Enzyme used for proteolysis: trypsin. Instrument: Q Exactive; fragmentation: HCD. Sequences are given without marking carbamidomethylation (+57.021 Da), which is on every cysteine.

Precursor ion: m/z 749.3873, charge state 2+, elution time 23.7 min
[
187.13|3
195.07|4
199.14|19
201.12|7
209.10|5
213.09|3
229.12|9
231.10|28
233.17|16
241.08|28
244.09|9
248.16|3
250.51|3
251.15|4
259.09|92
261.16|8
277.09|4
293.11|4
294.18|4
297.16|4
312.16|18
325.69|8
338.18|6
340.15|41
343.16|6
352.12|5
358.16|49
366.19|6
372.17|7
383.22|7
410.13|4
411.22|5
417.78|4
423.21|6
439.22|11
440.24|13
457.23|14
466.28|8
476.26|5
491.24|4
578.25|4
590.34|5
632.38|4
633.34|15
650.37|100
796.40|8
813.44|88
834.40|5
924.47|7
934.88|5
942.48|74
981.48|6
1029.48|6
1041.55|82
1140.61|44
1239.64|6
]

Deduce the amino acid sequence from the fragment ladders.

The precursor sits at m/z 749.3873 with charge 2+, so the neutral mass is 1496.760 Da.

y series, C-terminal residue first, counted from water plus a proton (19.018):
y(n) 383.22: +364.20 = a gap of unknown composition
y(n) 440.24: +57.02 = G
y(n) 650.37: +210.13 = a gap consistent with L/I + P
y(n) 813.44: +163.07 = Y
y(n) 942.48: +129.04 = E
y(n) 1041.55: +99.07 = V
y(n) 1140.61: +99.06 = V
End of the y ladder to MH+: 357.16 = a gap of unknown composition

With a proton (1.007) as the starting point, the b ladder from the N-terminus reads:
b2 259.09: +258.08 = perhaps E + E
b3 358.16: +99.07 = V
b4 457.23: +99.07 = V

Sequence with mass gaps: (258.08 Da)VVVEY(210.13 Da)G(364.20 Da).

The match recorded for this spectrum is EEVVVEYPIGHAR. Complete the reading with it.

258.08 = EE (calculated 258.085)
210.13 = PI (calculated 210.137)
364.20 = HAR (calculated 364.197)
Its calculated mass is 1496.762 Da, and the precursor gives 1496.760.

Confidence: almost certain, 99%
Fragment ions: 199.14: internal VV; 201.12: internal EV-28; 209.10: internal HA; 229.12: internal EV; 231.10: a2; 241.08: b2-18; 259.09: b2; 293.11: internal EY; 325.69: y6^2; 340.15: b3-18; 358.16: b3; 366.19: y3-17; 383.22: y3; 423.21: y4-17; 439.22: b4-18; 440.24: y4; 457.23: b4; 476.26: internal PIGHA; 633.34: y6-17; 650.37: y6; 796.40: y7-17; 813.44: y7; 924.47: y8-18; 942.48: y8; 1041.55: y9; 1140.61: y10